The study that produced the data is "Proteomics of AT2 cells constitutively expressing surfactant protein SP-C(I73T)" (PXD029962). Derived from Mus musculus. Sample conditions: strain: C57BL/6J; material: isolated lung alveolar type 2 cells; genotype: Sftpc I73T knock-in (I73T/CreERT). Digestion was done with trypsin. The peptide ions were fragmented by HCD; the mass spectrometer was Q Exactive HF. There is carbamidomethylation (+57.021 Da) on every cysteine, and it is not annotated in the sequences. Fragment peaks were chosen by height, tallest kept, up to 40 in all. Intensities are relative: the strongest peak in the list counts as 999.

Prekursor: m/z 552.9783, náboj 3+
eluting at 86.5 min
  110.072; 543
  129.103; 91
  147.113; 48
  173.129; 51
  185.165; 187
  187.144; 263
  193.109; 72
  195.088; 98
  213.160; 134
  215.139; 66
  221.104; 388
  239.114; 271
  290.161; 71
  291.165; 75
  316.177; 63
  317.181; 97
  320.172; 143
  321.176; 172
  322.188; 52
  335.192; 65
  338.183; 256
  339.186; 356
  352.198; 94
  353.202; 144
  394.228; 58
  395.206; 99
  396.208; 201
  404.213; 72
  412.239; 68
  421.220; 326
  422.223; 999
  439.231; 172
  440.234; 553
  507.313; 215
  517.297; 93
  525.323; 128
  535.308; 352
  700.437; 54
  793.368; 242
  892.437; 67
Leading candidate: TLEAEADKVGLQLAAK, probability 60%
Measured neutral mass: 1655.913 Da
Assignments:
- 129.103: y(1)-H2O+
- 147.113: y(1)+
- 187.144: a(2)+
- 215.139: b(2)+
- 700.437: y(7)+